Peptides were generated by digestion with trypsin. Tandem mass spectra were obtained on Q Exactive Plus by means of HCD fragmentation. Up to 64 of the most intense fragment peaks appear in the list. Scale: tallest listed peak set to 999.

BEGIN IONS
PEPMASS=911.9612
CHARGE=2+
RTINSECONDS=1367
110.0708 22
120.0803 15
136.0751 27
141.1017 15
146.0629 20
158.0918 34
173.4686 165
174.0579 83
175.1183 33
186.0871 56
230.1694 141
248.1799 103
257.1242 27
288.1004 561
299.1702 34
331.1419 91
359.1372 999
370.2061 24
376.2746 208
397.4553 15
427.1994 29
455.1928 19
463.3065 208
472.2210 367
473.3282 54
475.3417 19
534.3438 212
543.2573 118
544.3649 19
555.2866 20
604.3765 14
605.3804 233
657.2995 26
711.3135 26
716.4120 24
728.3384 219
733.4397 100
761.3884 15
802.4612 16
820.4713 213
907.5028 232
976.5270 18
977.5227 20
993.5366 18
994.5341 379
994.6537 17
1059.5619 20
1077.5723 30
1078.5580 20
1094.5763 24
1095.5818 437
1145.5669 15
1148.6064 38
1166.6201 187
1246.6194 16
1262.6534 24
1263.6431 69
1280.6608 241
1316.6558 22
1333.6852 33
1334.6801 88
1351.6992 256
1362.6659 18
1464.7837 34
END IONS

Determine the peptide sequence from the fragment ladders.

The precursor m/z of 911.9612 at charge 2+ translates to a neutral mass of 1821.908 Da.

y series, C-terminal end first, starting from the mass of water plus a proton (19.018):
y1 376.2746: +357.2568 = K(+229.16)
y2 463.3065: +87.0319 = S
y3 534.3438: +71.0373 = A
y4 605.3804: +71.0366 = A
y5 733.4397: +128.0593 = Q
y6 820.4713: +87.0316 = S
y7 907.5028: +87.0315 = S
y8 994.5341: +87.0313 = S
y9 1095.5818: +101.0477 = T
y10 1166.6201: +71.0383 = A
y11 1280.6608: +114.0407 = N
y12 1351.6992: +71.0384 = A
y13 1464.7837: +113.0845 = L/I
How far from the last y ion to MH+? 358.13 = an unresolved gap

From the N-terminus, the b series, with one proton (1.007) as its origin:
b1 174.0579: +173.0506 = M with the terminal +42.01
b2 288.1004: +114.0425 = N
b3 359.1372: +71.0368 = A
b4 472.2210: +113.0838 = L/I
b5 543.2573: +71.0363 = A
b6 657.2995: +114.0422 = N
b7 728.3384: +71.0389 = A

Sequence matched: (+42.01)-MNALANATSSSQAASK(+229.16) (theoretical mass 1821.909 Da). Note that the steps do not separate L from I.

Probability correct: 99%
Peak annotations:
a1+: 146.0629
NA-CO internal: 158.0918
b1+: 174.0579
NA internal: 186.0871
whole tag: 230.1694
ANA internal: 257.1242
b2+: 288.1004
NAL internal: 299.1702
a3+: 331.1419
b3+: 359.1372
NALA internal: 370.2061
y1+: 376.2746
b4-NH3+: 455.1928
y2+: 463.3065
b4+: 472.2210
y3+: 534.3438
b5+: 543.2573
y4+: 605.3804
b6+: 657.2995
b7-NH3+: 711.3135
y5-NH3+: 716.4120
b7+: 728.3384
y5+: 733.4397
y6-H2O+: 802.4612
y6+: 820.4713
y7+: 907.5028
y8-H2O+: 976.5270
y8-H2O+ 13C: 977.5227
y8+: 994.5341
y9-H2O+: 1077.5723
y9-NH3+: 1078.5580
y9+: 1095.5818
y10-H2O+: 1148.6064
y10+: 1166.6201
y11-H2O+: 1262.6534
y11-NH3+: 1263.6431
y11+: 1280.6608
y12-H2O+: 1333.6852
y12-NH3+: 1334.6801
y12+: 1351.6992
y13+: 1464.7837